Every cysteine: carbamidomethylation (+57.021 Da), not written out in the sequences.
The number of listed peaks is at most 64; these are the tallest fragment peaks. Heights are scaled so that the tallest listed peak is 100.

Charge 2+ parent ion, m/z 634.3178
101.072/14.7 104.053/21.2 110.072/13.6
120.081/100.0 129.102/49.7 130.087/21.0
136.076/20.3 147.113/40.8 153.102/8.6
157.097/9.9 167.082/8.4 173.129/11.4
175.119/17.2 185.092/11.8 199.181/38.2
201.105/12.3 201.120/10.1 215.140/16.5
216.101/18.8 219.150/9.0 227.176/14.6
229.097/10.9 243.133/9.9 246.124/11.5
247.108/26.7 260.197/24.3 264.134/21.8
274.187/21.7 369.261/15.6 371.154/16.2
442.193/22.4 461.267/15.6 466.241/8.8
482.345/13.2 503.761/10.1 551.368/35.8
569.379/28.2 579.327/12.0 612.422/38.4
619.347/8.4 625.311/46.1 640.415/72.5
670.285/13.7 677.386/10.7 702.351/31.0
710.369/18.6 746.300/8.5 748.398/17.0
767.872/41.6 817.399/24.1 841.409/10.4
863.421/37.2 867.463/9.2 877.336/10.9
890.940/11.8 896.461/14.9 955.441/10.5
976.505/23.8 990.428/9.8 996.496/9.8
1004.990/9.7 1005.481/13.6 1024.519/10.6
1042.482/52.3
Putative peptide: QYLDEDMLLK
P(correct): 99%
Mods: none
Molecular formula: C56H90N12O19S
Theoretical neutral mass: 1266.6166 Da
Share of listed intensity explained: 28%
Bond coverage: 6 of 9
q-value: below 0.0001
Protein match: Secretogranin-2 (Scg2, Q03517)
Residues: 583-592
Measured neutral mass: 1266.621 Da
Stretches of unproven order: Q1-Y2, D6-L8
Interpreted peaks: 129.102 (y1-H2O), 625.311 (parent-H2O 2+), 147.113 (y1), 863.421 (y7), 260.197 (y2), 976.505 (y8), 264.134 (a2), 104.053 (immonium M), 130.087 (y1-NH3), 136.076 (immonium Y), 748.398 (y6), 101.072 (a1), 877.336 (b7-H2O), 990.428 (b8-H2O), 746.300 (b6-H2O), 619.347 (y5)
Likely interfering peptide: LLSNMMLQYR/2 at m/z 634.83, with 175.119 (y1), 227.176 (b2), 466.241 (y3), 579.327 (y4), 710.369 (y5), 841.409 (y6), 1042.482 (y8)

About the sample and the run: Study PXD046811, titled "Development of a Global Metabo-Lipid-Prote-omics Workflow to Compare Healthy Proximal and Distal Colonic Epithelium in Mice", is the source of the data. Sample organism: Mus musculus. The proteins underwent trypsin digestion. Instrument: Q Exactive HF-X (fragmentation by HCD).